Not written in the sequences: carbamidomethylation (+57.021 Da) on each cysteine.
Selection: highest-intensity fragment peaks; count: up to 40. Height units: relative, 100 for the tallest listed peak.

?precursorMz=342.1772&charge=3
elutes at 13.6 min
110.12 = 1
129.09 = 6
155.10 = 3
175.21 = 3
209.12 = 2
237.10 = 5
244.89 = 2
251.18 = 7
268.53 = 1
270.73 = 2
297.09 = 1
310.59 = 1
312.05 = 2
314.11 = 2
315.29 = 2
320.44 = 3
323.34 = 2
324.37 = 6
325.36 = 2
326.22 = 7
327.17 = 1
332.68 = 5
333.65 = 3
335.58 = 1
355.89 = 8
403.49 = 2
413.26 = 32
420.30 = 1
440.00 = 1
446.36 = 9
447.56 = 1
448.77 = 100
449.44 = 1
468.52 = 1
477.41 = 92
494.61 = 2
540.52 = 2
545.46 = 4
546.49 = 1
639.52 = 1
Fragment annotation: 320.44 [y6(2+)] | 355.89 [y7(2+)] | 413.26 [y8(2+)] | 448.77 [y9(2+)] | 477.41 [y10(2+)] | 315.29 [b4]
Top hit: AGADAVHAANK - secure
Mods: none | Molecular formula: C42H69N15O15 | Calculated mass: 1023.5098 Da | Error: +0.0 ppm | Intensity explained: 72% | Bonds covered: 5 of 10 | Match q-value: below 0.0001 | Residues whose order the peaks leave open: V6-K11

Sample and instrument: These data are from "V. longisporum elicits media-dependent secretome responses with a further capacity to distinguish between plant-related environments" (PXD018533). Sample origin: Verticillium longisporum. Digest: trypsin. Tandem mass spectra were obtained on LTQ Orbitrap Velos by means of CID fragmentation. Expect fragment mass errors of up to 0.5 m/z.